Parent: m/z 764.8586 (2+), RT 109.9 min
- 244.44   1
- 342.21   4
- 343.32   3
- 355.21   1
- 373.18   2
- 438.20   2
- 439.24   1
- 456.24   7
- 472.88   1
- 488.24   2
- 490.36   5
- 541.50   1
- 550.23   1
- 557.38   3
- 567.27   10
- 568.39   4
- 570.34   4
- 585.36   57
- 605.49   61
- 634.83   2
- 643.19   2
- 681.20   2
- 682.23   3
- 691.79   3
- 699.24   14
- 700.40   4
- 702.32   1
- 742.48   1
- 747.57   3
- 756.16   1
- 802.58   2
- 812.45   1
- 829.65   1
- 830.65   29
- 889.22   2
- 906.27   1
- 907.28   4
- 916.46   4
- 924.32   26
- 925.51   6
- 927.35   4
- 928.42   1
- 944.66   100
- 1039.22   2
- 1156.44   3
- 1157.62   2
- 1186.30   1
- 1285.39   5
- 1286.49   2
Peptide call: [+229.1629]-IFDPQNPDENE[-18.0106]
Chance of being right: 90%
Chemical formula: C64[13C]4H98N15[15N]O24
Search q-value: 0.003
Source protein: Crk-like protein (CRKL, P46109)
Protein positions: 293-303
Taxon: Homo sapiens
Peak identities: 944.66 (b6) | 605.49 (b3) | 585.36 (y5) | 830.65 (b5) | 924.32 (y8) | 699.24 (y6) | 567.27 (y5-H2O) | 925.51 (y8 M+1) | 490.36 (b2) | 927.35 (b6-NH3) | 568.39 (y5-H2O M+1) | 700.40 (y6 M+1) | 907.28 (y8-NH3) | 1156.44 (b8) | 682.23 (y6-NH3) | 373.18 (y3) | 488.24 (y4) | 1157.62 (b8 M+1) | 928.42 (b6-NH3 M+1)

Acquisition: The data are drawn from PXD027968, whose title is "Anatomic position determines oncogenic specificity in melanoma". The sample derives from Homo sapiens. The protein sample was treated with trypsin for digestion. The mass spectrometer used was Orbitrap Fusion Lumos, with CID as the fragmentation method. Fragments were measured at unit resolution, so match them within 0.5 m/z.